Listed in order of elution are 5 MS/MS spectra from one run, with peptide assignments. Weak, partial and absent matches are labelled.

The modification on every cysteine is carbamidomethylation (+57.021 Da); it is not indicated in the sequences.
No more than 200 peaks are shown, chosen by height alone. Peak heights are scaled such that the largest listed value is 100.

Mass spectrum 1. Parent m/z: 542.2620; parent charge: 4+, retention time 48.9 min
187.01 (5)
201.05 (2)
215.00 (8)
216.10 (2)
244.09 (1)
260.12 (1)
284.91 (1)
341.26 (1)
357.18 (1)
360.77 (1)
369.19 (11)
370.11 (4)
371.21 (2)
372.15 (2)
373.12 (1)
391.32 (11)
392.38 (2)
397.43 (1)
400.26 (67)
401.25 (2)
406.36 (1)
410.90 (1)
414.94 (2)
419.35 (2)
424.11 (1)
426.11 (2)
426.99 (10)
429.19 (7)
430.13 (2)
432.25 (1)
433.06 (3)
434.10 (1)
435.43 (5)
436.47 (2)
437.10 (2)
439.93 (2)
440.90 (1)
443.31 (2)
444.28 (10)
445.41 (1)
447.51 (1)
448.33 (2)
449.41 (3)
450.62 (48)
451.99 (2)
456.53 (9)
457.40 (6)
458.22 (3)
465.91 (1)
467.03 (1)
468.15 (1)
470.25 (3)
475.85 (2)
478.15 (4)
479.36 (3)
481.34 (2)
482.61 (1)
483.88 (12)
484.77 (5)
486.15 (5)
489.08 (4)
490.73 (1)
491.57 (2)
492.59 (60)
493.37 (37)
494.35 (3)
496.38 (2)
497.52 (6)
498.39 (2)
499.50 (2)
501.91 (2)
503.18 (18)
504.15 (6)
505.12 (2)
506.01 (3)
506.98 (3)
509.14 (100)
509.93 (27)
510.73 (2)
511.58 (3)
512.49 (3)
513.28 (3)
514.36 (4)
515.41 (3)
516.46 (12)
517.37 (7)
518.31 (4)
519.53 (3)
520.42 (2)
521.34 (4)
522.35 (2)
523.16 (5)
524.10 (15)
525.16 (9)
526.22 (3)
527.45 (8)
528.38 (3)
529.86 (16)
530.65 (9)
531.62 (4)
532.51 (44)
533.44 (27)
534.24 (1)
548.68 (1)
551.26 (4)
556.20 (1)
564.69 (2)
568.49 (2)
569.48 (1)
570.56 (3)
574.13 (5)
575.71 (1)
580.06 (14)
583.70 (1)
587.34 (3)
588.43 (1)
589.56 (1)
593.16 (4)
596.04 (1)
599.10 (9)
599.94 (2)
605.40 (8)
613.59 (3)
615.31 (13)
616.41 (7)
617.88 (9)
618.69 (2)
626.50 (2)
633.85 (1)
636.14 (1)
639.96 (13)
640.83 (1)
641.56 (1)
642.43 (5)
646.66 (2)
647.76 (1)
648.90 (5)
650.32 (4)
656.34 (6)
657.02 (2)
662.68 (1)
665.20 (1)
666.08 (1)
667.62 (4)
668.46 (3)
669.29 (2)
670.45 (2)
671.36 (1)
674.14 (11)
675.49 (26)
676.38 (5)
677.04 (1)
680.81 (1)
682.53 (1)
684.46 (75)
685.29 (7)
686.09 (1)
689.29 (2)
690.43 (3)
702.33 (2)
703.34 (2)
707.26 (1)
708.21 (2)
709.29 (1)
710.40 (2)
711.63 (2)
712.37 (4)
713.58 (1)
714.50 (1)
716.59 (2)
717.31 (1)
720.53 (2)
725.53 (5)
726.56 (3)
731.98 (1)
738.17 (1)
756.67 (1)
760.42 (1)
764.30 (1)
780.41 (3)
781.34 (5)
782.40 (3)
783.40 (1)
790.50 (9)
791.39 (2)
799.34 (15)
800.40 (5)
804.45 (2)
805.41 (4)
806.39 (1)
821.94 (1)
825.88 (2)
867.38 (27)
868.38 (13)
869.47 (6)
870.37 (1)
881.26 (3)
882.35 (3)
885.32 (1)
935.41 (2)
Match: AKPS[Phospho]PEHAPTISAPDASGPQK
Confidence: 70%
Runners-up: AKPSPEHAPT[Phospho]ISAPDASGPQK 15%; AKPSPEHAPTIS[Phospho]APDASGPQK 15%
The peaks do not settle the modification site.
Species: Mus musculus
Precursor neutral mass: 2165.019 Da
Peak annotations for the leading candidate: 372.15: y3, 429.19: y4, 516.46: y5, 587.34: y6, 702.33: y7, 799.34: y8, 690.43: b6, 684.46: b13^2, 790.50: b15^2, 580.06: b17^3, 674.14: b20^3, 639.96: b12-H2O^2, 675.49: b13-H2O^2, 400.26: y8^2 or b12-H3PO4^3, 456.53: b14-H3PO4^3 or b13^3, 430.13: y4+i, 588.43: y6+i

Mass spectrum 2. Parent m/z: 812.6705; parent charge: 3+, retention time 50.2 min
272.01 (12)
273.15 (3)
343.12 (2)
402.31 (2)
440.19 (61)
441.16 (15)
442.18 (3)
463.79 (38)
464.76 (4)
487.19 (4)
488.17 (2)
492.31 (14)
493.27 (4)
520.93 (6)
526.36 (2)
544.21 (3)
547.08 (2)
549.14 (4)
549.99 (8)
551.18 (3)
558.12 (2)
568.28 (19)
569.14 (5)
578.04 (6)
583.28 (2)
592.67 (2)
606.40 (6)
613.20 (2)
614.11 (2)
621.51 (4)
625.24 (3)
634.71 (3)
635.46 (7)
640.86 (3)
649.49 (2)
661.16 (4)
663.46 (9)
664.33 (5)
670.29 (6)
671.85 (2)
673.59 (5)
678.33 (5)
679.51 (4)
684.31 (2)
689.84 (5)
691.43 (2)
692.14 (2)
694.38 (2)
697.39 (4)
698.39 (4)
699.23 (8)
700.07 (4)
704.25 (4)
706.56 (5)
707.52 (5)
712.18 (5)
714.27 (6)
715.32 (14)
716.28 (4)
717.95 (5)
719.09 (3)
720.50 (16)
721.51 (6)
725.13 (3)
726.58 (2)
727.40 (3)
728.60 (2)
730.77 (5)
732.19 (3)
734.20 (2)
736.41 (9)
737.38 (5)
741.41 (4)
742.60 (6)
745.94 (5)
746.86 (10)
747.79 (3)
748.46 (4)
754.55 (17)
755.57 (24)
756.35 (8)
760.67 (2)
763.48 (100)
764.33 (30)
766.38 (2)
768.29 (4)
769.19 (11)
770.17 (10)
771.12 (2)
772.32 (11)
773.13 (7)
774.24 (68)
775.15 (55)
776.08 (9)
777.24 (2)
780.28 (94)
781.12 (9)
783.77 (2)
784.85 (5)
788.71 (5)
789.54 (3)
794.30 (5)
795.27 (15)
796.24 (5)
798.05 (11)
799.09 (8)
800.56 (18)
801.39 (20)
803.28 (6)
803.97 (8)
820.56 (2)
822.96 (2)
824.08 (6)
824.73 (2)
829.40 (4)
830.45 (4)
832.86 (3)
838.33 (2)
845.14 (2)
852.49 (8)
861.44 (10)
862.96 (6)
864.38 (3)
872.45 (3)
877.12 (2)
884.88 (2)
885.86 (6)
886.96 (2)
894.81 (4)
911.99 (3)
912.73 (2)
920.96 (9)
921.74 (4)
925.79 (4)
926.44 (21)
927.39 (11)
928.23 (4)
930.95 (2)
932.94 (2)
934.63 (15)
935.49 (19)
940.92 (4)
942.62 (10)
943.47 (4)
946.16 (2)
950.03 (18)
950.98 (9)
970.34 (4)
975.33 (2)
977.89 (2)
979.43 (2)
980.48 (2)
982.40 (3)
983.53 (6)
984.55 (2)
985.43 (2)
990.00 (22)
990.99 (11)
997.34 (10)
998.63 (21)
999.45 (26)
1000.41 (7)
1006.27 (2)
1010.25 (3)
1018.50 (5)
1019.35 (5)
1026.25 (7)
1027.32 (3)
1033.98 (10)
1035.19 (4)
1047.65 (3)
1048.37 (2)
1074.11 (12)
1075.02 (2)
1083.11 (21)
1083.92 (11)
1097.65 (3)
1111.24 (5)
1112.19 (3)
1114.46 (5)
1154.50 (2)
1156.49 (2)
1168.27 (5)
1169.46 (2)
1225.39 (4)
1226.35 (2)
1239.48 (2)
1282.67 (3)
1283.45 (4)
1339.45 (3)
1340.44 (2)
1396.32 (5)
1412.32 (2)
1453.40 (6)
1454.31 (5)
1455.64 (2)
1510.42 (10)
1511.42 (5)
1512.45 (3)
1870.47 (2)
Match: [Acetyl]-ADGDS[Phospho]GSERGGGGGGGGGPGGFQPAPR
Confidence: 60%
Runners-up: [Acetyl]-ADGDSGS[Phospho]ERGGGGGGGGGPGGFQPAPR 35%
The peaks do not settle the modification site.
Species: Mus musculus
Precursor neutral mass: 2434.990 Da
Peak annotations for the leading candidate: 272.01: y2, 440.19: y4, 568.28: y5, 715.32: y6, 772.32: y7, 829.40: y8, 926.44: y9, 463.79: y9^2, 983.53: y10, 492.31: y10^2, 1154.50: y13, 663.46: y16^2, 720.50: y18^2, 862.96: y20^2, 1018.50: y23^2, 712.18: b7, 997.34: b9, 1111.24: b11, 1168.27: b12, 1225.39: b13, 613.20: b13^2, 1339.45: b15, 699.23: b16^2, 1453.40: b17, 1510.42: b18, 861.44: b21^2, 1083.11: b25^2, 614.11: b7-H3PO4, 592.67: b14-H3PO4^2, 678.33: b17-H3PO4^2, 746.86: b18-H2O^2, 795.27: b19-H2O^2, 783.77: b20-H3PO4^2, 885.86: b22-H3PO4^2, 950.03: b23-H3PO4^2, 990.00: b23-H2O^2, 1033.98: b25-H3PO4^2, 1074.11: b25-H2O^2, 755.57: b18^2 or b19-H3PO4^2, 934.63: b22^2 or y22^2, 998.63: b24-H3PO4^2 or b23^2, 780.28: precursor-H3PO4^3, 441.16: y4+i, 569.14: y5+i, 716.28: y6+i, 773.13: y7+i, 927.39: y9+i, 984.55: y10+i, 1112.19: b11+i, 1169.46: b12+i, 1226.35: b13+i, 1340.44: b15+i, 1454.31: b17+i, 1511.42: b18+i

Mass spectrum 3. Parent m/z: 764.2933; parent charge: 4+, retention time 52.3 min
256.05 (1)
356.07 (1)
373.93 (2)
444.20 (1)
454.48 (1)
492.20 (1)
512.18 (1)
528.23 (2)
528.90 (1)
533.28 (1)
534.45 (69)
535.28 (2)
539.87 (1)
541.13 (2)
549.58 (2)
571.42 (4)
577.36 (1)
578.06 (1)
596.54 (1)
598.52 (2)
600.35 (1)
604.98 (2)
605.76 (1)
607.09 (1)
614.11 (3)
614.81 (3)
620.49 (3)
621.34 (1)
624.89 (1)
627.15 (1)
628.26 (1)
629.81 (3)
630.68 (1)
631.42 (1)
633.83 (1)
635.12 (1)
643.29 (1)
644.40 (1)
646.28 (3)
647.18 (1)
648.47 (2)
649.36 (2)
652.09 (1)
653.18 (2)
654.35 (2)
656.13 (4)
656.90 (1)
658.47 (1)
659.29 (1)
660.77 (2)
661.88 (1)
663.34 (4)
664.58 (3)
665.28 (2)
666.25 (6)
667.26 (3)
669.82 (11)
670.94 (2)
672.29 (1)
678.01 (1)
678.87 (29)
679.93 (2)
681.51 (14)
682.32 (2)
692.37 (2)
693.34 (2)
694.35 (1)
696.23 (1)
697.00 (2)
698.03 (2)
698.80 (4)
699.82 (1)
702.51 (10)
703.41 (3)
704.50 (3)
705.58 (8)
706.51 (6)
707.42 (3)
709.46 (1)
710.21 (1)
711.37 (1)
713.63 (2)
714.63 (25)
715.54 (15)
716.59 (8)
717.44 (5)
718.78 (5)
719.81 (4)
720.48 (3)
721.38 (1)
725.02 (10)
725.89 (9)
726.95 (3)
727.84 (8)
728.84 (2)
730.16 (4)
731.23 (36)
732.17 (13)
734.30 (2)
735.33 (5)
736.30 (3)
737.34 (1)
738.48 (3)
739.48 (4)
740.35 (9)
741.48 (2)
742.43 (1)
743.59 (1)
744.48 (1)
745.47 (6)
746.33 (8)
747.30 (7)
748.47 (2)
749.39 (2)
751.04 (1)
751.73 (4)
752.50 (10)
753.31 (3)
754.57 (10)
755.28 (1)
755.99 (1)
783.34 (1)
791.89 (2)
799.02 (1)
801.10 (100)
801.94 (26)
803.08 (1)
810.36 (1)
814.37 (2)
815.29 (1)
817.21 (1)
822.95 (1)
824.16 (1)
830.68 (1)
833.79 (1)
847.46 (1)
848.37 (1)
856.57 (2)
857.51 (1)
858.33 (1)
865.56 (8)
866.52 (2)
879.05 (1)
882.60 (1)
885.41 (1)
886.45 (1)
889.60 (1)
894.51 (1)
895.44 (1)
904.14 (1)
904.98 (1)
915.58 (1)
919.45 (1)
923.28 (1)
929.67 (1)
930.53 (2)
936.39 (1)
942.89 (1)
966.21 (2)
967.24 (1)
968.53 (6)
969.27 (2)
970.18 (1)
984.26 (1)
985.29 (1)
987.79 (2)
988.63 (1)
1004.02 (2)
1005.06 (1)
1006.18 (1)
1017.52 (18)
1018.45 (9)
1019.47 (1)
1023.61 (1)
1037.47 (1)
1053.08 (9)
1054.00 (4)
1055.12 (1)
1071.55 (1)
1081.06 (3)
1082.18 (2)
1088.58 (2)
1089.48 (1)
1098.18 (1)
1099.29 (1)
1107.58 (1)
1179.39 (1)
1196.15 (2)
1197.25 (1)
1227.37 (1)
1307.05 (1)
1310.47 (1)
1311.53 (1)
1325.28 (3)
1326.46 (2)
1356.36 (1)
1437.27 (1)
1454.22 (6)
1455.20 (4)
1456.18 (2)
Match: T[Phospho]QS[Phospho]DDSGDDDEEPAAPADNSELHHTLK
Confidence: 40%
Runners-up: T[Phospho]QSDDS[Phospho]GDDDEEPAAPADNSELHHTLK 25%; TQS[Phospho]DDS[Phospho]GDDDEEPAAPADNSELHHTLK 20%
The peaks do not settle the modification site.
Species: Mus musculus
Precursor neutral mass: 3053.144 Da
Peak annotations for the leading candidate: 681.51: y12^2, 752.50: y14^2, 801.10: y15^2, 534.45: y15^3, 865.56: y16^2, 754.57: y21^3, 966.21: b8, 1196.15: b10, 1325.28: b11, 1454.22: b12, 678.87: b12-H3PO4^2, 967.24: b8+i, 1197.25: b10+i, 1326.46: b11+i, 1455.20: b12+i

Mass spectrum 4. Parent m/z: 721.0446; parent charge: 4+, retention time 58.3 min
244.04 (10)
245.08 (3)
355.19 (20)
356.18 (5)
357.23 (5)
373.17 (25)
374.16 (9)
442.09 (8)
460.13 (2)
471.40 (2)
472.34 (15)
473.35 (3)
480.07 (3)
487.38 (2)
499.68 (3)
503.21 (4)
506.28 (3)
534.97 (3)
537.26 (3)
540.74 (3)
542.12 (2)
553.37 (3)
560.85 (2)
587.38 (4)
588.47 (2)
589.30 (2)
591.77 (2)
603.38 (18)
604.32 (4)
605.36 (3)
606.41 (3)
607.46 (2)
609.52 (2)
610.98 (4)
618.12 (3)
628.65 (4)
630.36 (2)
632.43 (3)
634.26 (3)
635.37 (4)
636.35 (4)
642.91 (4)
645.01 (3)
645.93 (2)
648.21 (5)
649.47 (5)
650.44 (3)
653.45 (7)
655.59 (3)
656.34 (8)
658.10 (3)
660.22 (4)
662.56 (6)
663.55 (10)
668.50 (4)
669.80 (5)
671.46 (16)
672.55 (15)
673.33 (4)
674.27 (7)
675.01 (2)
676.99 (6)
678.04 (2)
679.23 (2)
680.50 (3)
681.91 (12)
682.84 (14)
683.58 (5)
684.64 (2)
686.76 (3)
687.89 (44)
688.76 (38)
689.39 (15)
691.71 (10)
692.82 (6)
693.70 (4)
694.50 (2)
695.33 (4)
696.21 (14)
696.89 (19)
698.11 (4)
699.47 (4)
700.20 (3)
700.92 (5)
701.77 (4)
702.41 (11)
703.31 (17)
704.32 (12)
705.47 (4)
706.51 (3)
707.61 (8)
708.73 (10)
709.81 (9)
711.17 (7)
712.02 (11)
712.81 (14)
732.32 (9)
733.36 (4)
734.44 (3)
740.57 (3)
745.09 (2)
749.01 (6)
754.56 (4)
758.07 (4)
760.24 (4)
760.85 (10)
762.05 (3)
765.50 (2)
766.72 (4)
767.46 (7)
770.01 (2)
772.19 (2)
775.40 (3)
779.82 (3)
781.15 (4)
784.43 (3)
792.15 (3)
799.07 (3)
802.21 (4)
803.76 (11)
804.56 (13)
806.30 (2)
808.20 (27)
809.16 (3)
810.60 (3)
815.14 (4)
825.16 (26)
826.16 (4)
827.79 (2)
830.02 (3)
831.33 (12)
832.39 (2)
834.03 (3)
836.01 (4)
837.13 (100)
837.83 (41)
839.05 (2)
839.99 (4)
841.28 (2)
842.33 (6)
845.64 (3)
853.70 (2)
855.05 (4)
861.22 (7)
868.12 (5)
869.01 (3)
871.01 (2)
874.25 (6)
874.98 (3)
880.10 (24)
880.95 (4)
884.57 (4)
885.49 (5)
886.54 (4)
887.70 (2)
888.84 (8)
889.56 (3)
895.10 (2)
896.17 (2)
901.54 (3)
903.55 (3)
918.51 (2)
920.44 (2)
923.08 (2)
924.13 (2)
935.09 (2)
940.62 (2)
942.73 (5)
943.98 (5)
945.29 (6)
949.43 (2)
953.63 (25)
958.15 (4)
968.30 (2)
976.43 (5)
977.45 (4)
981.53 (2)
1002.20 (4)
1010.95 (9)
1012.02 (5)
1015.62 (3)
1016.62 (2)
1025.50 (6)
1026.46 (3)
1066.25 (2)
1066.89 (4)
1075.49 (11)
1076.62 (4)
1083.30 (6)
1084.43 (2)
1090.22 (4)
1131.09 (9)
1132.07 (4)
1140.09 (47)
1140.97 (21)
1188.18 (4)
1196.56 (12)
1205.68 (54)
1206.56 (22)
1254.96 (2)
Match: ETQT[Phospho]PLATHQSEEDEEDEEMVEPK
Confidence: 70%
Runners-up: ET[Phospho]QTPLATHQSEEDEEDEEMVEPK 15%; ETQTPLATHQS[Phospho]EEDEEDEEMVEPK 10%
The peaks do not settle the modification site.
Species: Mus musculus
Precursor neutral mass: 2880.149 Da
Peak annotations for the leading candidate: 244.04: y2, 373.17: y3, 472.34: y4, 603.38: y5, 732.32: y6, 976.43: y8, 804.56: y13^2, 687.89: y17^3, 702.41: b12^2, 953.63: b16^2, 1010.95: b17^2, 1075.49: b18^2, 1140.09: b19^2, 1205.68: b20^2, 355.19: y3-H2O, 442.09: b4-H3PO4, 1131.09: b19-H2O^2, 1196.56: b20-H2O^2, 696.89: precursor-H3PO4^4, 356.18: y3-H2O+i, 473.35: y4+i, 604.32: y5+i, 977.45: y8+i

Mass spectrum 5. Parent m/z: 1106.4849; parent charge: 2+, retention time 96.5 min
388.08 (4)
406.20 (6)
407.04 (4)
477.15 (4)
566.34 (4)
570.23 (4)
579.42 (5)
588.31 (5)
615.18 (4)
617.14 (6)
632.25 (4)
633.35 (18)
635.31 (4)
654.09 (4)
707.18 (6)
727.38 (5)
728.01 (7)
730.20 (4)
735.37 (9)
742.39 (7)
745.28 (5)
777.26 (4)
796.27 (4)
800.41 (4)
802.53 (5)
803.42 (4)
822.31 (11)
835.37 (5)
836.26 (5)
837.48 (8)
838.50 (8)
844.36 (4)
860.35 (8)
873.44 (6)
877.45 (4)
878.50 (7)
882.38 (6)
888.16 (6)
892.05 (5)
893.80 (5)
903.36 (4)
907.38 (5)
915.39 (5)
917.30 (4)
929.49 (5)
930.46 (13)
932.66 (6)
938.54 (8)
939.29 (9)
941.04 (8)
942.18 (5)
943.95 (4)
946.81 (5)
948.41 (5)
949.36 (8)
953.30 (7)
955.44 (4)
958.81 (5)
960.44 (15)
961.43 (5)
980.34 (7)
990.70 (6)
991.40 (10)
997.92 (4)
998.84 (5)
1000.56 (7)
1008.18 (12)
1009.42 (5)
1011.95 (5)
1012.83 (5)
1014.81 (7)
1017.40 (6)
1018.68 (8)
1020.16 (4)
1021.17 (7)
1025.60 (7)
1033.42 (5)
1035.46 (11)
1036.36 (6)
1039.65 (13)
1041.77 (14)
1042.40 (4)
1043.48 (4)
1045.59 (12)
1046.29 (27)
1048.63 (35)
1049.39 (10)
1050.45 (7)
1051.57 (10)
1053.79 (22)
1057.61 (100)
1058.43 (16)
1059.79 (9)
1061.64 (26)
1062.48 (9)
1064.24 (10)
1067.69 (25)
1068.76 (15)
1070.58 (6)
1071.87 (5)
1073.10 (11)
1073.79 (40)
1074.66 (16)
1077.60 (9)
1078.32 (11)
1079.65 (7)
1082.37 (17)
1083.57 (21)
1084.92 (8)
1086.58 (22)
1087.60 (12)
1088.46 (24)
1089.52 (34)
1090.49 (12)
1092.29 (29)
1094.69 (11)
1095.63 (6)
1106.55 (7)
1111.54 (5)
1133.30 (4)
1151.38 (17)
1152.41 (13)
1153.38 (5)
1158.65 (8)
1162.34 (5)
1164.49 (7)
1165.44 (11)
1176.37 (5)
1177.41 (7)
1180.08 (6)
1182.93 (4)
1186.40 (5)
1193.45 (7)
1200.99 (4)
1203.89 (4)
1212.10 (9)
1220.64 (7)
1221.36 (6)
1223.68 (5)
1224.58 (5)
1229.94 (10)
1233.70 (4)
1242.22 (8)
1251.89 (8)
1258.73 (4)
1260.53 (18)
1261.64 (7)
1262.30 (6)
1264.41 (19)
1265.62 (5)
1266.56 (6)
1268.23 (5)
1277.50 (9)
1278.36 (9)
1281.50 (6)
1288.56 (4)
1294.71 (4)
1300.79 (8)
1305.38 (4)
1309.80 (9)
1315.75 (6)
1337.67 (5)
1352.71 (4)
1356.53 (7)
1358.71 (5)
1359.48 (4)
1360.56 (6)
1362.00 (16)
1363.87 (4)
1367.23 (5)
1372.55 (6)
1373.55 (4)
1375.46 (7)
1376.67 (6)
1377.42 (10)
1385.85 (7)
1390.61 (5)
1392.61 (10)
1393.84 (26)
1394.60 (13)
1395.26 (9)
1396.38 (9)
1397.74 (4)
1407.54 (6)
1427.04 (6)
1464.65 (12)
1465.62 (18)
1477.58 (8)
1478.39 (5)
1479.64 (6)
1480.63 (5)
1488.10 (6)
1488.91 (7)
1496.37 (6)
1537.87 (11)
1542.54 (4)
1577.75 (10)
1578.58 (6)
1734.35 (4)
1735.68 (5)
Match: TAFDEAIAELDTLSEES[Phospho]YK
Confidence: 65%
Runners-up: TAFDEAIAELDTLS[Phospho]EESYK 30%
The peaks do not settle the modification site.
Species: Mus musculus
Precursor neutral mass: 2210.955 Da
Peak annotations for the leading candidate: 477.15: y3, 735.37: y5, 822.31: y6, 1151.38: y9, 1264.41: y10, 1393.84: y11, 1464.65: y12, 1577.75: y13, 635.31: b6, 948.41: b9, 1061.64: b10, 1277.50: b12, 1390.61: b13, 837.48: y7-H3PO4, 938.54: y8-H3PO4, 930.46: b9-H2O, 1158.65: b11-H2O, 1057.61: precursor-H3PO4^2, 1062.48: b10+i, 1152.41: y9+i, 1278.36: b12+i, 1578.58: y13+i

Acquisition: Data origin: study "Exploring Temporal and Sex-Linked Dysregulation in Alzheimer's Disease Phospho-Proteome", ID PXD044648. Organism: Mus musculus. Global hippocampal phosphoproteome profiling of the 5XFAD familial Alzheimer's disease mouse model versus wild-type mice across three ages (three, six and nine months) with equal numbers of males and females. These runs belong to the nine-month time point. Cleaved with trypsin. The mass spectrometer used was LTQ Orbitrap Elite, with CID as the fragmentation method. Expect fragment mass errors of up to 0.5 m/z.